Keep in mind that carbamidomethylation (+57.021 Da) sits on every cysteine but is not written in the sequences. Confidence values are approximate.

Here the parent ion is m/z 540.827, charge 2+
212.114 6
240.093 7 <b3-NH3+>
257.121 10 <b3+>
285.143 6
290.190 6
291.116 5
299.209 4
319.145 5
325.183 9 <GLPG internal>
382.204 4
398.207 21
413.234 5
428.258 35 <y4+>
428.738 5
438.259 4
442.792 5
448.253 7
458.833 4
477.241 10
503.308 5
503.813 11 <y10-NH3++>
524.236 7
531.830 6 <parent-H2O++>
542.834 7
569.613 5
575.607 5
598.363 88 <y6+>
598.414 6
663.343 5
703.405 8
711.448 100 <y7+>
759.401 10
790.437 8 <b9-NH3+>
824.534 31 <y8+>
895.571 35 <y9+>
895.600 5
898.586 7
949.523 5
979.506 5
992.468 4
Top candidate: GQALLGLPGVR (firm)
Modifications: none
Monoisotopic mass: 1079.6451 Da
Matched intensity: 65%
Cleavages seen: 5 of 10
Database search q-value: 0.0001
From protein: TonB-dependent outer membrane receptor (CCNA_02106, A0A0H3C874)
Position in protein: 325-335
Organism: Caulobacter vibrioides
Observed mass: 1079.639 Da
Residues whose order the peaks leave open: G1-Q2, G6-L7, P8-R11

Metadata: The material is from Caulobacter vibrioides NA1000. The sample: strain: NA1000; medium: PYE. Digestion enzyme: trypsin. For these measurements the instrument was timsTOF Pro.